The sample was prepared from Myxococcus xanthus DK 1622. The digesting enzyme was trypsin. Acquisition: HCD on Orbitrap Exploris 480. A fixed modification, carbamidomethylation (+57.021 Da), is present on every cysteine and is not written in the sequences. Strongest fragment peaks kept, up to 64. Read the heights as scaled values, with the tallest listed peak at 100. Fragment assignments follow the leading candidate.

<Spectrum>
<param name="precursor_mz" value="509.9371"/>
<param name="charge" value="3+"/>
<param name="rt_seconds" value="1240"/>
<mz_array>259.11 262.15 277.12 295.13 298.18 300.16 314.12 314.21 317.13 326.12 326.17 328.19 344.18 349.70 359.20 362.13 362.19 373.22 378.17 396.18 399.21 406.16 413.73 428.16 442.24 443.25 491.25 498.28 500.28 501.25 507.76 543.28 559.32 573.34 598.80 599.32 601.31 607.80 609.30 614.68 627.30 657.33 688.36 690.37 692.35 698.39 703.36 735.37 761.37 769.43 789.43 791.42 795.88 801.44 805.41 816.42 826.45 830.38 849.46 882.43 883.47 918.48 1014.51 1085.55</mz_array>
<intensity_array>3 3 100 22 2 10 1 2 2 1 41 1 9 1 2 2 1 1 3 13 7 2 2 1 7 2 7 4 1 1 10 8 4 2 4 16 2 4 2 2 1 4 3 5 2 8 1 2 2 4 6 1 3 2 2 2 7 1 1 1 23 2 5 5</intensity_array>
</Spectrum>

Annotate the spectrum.
262.15  y2 +SR
399.21  y3 +H
498.28  y4 +V
599.32  y5 +T
698.39  y6 +V
349.70  y6(2+)
769.43  y7 +A
826.45  y8 +G
413.73  y8(2+)
883.47  y9 +G
442.24  y9(2+)
1014.51  y10 +M
507.76  y10(2+)
1085.55  y11 +A
543.28  y11(2+)
607.80  y12(2+) +E
657.33  y13(2+) +V
314.21  b3 +TLV
443.25  b4 +E
598.80  y12-H2O(2+)
300.16  VEA internal
317.13  AMGG internal

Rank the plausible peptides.
1) TLVEAMGGAVTVHSR (prob. 99%)

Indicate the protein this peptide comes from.
histidine kinase (MXAN_5715, Q1D0H0), residues 367 to 381.

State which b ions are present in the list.
b3 and b4.

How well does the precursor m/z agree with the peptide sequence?
Referenced to the computed m/z of 509.9364, the error is +1.3 ppm.